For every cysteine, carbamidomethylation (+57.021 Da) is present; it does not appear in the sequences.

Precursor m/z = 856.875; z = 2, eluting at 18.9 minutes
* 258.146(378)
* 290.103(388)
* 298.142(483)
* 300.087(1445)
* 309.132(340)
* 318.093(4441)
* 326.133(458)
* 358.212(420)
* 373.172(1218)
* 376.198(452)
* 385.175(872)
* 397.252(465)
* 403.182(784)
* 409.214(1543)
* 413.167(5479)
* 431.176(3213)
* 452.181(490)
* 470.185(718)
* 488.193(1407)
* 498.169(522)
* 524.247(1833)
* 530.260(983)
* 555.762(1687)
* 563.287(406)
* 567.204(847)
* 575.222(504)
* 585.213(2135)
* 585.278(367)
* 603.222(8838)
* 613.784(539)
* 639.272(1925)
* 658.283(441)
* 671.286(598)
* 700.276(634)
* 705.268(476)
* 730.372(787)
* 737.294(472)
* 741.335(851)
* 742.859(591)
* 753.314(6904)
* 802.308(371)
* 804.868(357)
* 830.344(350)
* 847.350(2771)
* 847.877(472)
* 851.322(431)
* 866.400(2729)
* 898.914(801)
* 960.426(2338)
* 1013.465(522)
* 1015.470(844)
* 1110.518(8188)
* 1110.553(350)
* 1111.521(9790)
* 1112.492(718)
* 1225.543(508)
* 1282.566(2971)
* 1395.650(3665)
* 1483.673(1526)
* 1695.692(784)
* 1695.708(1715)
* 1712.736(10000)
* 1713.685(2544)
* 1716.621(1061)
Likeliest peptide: DDSLGDPFINDDYAR - very high
Modified residues: none | Chemical formula: C73H105N19O29 | Explained intensity: 77% | Bonds covered: 10 of 14 | Source protein: Phosphoribosylaminoimidazole-succinocarboxamide synthase (purC, B2UP00) | Measured neutral mass: 1711.735 Da
Peak assignments:
y3 409.214
y4 524.247
y5 639.272
y6 753.314
y7 866.400
y8 1013.465
y9 1110.518
y9(2+) 555.762
y10 1225.543
y11 1282.566
y12 1395.650
b3 318.093
b4 431.176
b5 488.193
b6 603.222
b7 700.276
b8 847.350
b9 960.426
b4-H2O 413.167
b5-H2O 470.185
b6-H2O 585.213
a4 403.182
parent 1712.736
internal SLG 258.146
internal PFI 358.212
internal DSLG 373.172
y9 isotope 1111.521

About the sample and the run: The sample comes from Akkermansia muciniphila ATCC BAA-835. Recorded for this sample: strain: ATCC BAA-835; treatment: monoculture; medium: BHI base medium; material: cell pellet; time: 24 h. The proteins underwent trypsin digestion. Instrument: timsTOF Pro.